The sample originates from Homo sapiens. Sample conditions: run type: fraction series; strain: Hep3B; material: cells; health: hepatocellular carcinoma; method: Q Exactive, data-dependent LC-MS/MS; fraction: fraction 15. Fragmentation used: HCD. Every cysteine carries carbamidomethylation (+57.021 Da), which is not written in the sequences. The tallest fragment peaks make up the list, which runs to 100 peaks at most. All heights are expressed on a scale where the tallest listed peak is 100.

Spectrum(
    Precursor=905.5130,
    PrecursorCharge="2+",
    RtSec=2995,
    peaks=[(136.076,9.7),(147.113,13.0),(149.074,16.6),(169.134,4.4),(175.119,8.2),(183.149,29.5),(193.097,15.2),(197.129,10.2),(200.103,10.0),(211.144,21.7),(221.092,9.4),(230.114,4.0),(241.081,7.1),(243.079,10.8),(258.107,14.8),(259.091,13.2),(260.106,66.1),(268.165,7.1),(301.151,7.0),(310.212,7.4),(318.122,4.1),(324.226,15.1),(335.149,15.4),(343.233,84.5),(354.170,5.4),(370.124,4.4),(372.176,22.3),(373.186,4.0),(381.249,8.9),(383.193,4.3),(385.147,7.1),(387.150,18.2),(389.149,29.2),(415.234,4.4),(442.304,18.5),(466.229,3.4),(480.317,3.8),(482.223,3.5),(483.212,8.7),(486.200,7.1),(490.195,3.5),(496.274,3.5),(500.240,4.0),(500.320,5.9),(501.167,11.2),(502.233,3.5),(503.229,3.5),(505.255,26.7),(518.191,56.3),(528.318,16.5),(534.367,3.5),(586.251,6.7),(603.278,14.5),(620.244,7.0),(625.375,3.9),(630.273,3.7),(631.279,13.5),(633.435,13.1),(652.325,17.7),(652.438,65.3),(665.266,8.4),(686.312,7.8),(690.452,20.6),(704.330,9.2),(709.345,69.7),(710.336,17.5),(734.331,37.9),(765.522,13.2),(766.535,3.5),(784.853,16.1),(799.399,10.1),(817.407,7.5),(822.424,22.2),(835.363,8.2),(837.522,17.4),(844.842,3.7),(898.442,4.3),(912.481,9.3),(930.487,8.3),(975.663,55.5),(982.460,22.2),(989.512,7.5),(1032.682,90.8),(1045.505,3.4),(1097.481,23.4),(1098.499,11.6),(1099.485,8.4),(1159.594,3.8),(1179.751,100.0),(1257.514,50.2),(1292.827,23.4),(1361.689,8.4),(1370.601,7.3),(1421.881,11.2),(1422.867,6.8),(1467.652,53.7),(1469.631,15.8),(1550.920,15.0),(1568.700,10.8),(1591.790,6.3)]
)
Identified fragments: y1 +K 147.113, y3 +PV 343.233, y4 +V 442.304, y6 +PI 652.438, y7 +L 765.522, y9 +PI 975.663, y10 +G 1032.682, y11 +F 1179.751, y12 +I 1292.827, y13 +E 1421.881, y14 +E 1550.920, b2 +MQ 260.106, b3 +E 389.149, b4 +E 518.191, b5 +I 631.279, b7 +FG 835.363, b9 +PI 1045.505, b2-NH3 243.079, b4-NH3 501.167, a4 490.195, a5 603.278, internal VP-CO 169.134, internal PI-CO 183.149, internal VP 197.129, internal PI 211.144, internal QE-CO 230.114, internal EE-H2O 241.081, internal QE 258.107, internal EE 259.091, internal GPI 268.165, internal PIV 310.212, internal PIL 324.226, internal EEI 372.176, internal GPIL 381.249, internal QEE 387.150, internal IFGP 415.234, internal PILPI 534.367, internal PILPIV 633.435
Suggested sequence: MQEEIFGPILPIVPVK (prob. 0.99)
PTMs: none; Chemical formula: C86H140N18O22S; Intensity explained: 55%; Protein: Aldehyde dehydrogenase family 3 member A2 (ALDH3A2, P51648); Observed mass: 1809.011 Da; Order taken from the database: M1-Q2, P8-I9, P11-I12, P14-V15